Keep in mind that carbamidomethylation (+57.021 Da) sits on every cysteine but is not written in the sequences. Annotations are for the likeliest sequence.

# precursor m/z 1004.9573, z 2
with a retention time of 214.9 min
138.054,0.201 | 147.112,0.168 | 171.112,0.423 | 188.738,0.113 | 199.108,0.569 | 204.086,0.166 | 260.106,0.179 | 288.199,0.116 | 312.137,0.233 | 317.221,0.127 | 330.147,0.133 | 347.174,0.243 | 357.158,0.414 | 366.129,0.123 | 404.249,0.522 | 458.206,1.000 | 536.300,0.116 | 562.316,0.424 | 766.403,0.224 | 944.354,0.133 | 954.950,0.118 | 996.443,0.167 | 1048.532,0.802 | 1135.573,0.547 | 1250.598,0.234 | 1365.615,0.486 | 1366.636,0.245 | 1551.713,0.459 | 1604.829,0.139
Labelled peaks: 147.112 -> y1; 317.221 -> y3; 404.249 -> y4; 562.316 -> y6; 766.403 -> y8; 1048.532 -> y11; 1135.573 -> y12; 1250.598 -> y13; 1365.615 -> y14; 1551.713 -> y15; 199.108 -> b2; 330.147 -> b3; 458.206 -> b4; 312.137 -> b3-H2O; 944.354 -> b8-NH3; 171.112 -> a2; 996.443 -> parent-NH3(2+); 260.106 -> internal-MQ; 357.158 -> internal-PMQ
Interpretation: TPMQWDDSPNAGFSASGIK (confident, 99%)
Theoretical neutral mass: 2007.8996 Da | Bond coverage: 12 of 18 | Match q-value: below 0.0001 | Neutral mass: 2007.900 Da | Order taken from the database: T1-P2, P9-A11, G12-F13, S14-A15, G17-I18

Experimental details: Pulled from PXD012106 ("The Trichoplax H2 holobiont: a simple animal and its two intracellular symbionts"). The sample was taken from Trichoplax sp. H2. The sample: material: whole animals. Protease: trypsin. Instrument used: Q Exactive. Fragmentation used: HCD.